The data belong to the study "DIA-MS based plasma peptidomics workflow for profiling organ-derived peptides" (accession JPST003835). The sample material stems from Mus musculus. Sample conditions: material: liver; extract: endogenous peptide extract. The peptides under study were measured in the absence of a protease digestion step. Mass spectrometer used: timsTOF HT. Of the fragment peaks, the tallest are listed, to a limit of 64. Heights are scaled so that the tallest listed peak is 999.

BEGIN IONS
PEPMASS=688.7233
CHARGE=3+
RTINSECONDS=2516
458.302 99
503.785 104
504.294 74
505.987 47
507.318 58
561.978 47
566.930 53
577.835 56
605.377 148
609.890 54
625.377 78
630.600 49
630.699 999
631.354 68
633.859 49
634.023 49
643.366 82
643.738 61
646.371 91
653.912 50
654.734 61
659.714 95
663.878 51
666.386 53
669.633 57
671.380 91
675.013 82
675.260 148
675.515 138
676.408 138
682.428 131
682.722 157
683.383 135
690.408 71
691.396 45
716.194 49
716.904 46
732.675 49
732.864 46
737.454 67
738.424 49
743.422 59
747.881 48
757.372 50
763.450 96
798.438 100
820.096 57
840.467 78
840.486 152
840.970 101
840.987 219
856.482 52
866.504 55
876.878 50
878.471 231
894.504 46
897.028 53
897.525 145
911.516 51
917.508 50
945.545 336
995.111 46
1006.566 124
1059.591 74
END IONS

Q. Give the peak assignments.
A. [(458.30, "y4"), (503.79, "y9(2+)"), (605.38, "y5"), (630.70, "y17(3+)"), (633.86, "y11(2+)"), (659.71, "y18(3+)"), (676.41, "y6"), (682.72, "precursor-H2O(3+)"), (690.41, "y12(2+)"), (763.45, "y7"), (798.44, "b8"), (840.49, "y15(2+)"), (840.99, "y15(2+) 13C"), (878.47, "y8"), (894.50, "b9-NH3"), (897.03, "y16(2+)"), (911.52, "b9"), (945.55, "y17(2+)"), (1006.57, "y9")]

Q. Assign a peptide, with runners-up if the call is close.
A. SSPLGKDLLFKDSAFGLLR
Assignment confidence: firm, 99%